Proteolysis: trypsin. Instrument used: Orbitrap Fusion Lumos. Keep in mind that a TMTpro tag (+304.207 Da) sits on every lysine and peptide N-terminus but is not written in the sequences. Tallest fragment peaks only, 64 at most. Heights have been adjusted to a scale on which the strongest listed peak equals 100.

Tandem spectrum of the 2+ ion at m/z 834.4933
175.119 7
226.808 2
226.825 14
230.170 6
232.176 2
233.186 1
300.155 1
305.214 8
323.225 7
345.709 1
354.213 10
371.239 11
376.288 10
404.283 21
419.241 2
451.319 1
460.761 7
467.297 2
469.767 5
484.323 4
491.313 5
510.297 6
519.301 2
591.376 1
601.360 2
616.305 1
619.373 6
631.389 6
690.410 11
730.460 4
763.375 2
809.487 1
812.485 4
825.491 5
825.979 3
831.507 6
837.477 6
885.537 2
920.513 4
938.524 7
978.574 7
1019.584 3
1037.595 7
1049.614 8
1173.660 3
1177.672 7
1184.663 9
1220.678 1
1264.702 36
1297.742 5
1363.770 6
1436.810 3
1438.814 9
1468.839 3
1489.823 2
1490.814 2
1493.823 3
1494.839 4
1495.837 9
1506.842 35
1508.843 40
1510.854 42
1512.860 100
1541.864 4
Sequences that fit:
1. VSQAFTVFLPVR, high, 99%
Modifications: only the fixed ones
Molecular formula: C73[13C]7H127N17[15N]2O19
Error: -0.6 ppm
Explained intensity: 40%
Bonds covered: 10 of 11
Observed mass: 1666.972 Da
Order not shown by the fragments: P10-V11
Ion assignments:
175.119 7 y1
226.808 2 none
226.825 14 none
230.170 6 none
232.176 2 none
233.186 1 none
300.155 1 none
305.214 8 whole tag
323.225 7 none
345.709 1 none
354.213 10 y3-NH3
371.239 11 y3
376.288 10 a1
404.283 21 b1
419.241 2 none
451.319 1 none
460.761 7 none
467.297 2 y4-NH3
469.767 5 none
484.323 4 y4
491.313 5 b2
510.297 6 none
519.301 2 none
591.376 1 a3
601.360 2 b3-H2O
616.305 1 none
619.373 6 b3
631.389 6 y5
690.410 11 b4
730.460 4 y6
763.375 2 none
809.487 1 a5
812.485 4 none
825.491 5 p-H2O(2+)
825.979 3 p-NH3(2+)
831.507 6 y7
837.477 6 b5
885.537 2 none
920.513 4 b6-H2O
938.524 7 b6
978.574 7 y8
1019.584 3 b7-H2O
1037.595 7 b7
1049.614 8 y9
1173.660 3 none
1177.672 7 y10
1184.663 9 b8
1220.678 1 none
1264.702 36 y11
1297.742 5 b9
1363.770 6 none
1436.810 3 none
1438.814 9 none
1468.839 3 none
1489.823 2 none
1490.814 2 none
1493.823 3 none
1494.839 4 none
1495.837 9 none
1506.842 35 none
1508.843 40 none
1510.854 42 none
1512.860 100 none
1541.864 4 none